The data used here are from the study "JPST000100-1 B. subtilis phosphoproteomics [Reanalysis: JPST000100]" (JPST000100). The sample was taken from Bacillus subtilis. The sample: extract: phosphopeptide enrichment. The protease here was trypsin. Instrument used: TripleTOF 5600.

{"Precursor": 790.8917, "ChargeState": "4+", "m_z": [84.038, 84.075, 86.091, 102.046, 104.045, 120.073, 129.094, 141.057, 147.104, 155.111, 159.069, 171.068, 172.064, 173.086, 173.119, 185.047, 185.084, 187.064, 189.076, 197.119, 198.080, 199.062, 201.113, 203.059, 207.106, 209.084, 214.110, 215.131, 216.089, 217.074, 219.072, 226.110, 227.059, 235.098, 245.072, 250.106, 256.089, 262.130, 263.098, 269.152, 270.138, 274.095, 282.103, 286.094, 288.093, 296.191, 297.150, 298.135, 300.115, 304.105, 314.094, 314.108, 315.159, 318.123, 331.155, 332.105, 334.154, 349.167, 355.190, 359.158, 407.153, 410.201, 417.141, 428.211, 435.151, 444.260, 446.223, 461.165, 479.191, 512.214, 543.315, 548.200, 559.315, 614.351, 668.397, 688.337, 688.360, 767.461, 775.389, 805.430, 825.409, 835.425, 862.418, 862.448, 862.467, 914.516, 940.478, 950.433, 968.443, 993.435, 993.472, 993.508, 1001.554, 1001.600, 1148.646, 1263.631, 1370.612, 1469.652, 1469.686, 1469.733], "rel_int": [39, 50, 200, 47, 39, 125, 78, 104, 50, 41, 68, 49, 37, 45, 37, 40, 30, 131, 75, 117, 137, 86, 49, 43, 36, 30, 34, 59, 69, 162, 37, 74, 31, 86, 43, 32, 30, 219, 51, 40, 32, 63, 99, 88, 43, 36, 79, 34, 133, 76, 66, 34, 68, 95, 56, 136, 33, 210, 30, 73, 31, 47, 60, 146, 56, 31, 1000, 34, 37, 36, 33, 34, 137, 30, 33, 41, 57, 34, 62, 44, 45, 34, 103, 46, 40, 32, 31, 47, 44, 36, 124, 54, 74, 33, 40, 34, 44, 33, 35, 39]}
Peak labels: {"256.089": "b3-18", "331.155": "y3-18", "349.167": "y3", "428.211": "y4-18", "446.223": "y4", "559.315": "y5", "688.360": "y6", "775.389": "y7", "862.418": "y8", "993.472": "y9", "1370.612": "b12", "1469.652": "b13"}
Likeliest peptide: ADSEDFSFVRDTVITAVNTVMSSEIPSDK
Confidence in the match: fairly confident, 90%
PTMs: none; Precursor error: +14.5 ppm; Bond coverage: 9 of 28; Protein: Cyclic-di-AMP phosphodiesterase PgpH (pgpH, P46344); Residues: 155-183